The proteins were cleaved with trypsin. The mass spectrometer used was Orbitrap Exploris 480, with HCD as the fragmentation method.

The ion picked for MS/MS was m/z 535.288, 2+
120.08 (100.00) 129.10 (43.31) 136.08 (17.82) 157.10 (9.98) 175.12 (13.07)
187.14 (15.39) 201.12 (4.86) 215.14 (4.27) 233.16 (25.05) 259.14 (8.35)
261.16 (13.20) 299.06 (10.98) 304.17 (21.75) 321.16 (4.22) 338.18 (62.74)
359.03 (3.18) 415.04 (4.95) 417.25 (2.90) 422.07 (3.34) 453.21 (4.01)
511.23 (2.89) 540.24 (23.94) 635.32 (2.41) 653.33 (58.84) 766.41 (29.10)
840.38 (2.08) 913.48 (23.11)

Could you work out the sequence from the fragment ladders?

The precursor, m/z 535.288 with charge state 2+, has neutral mass 1068.561 Da.

y series, C-terminal end first, starting from the mass of water plus a proton (19.018):
y1 175.12: +156.10 = R
y2 338.18: +163.06 = Y
y3 453.21: +115.03 = D
y4 540.24: +87.03 = S
y5 653.33: +113.09 = L/I
y6 766.41: +113.08 = L/I
y7 913.48: +147.07 = F
Gap between the last y ion and the whole peptide (MH+): 156.09 = a gap (could be R, or G + V, in either order)

b series read N-terminus first; origin at a proton (1.007):
b 157.10: +156.09 = a gap (could be R, or G + V, in either order)
b 304.17: +147.07 = F
b 417.25: +113.08 = L/I

Together the steps give <156.09>FLLSDYR, with each open stretch written as its mass. L = Leu or Ile.

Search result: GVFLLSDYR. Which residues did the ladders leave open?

The gap of 156.09 is GV, calculated 156.090.
Peptide mass: 1068.560 Da (calculated).

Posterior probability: 99%
Explained peaks:
mz,ion
120.08,immonium F
129.10,a2
136.08,immonium Y
157.10,b2
175.12,y1
201.12,internal LS
233.16,internal FL-CO
261.16,internal FL
304.17,b3
321.16,y2-NH3
338.18,y2
417.25,b4
453.21,y3
540.24,y4
635.32,y5-H2O
653.33,y5
766.41,y6
913.48,y7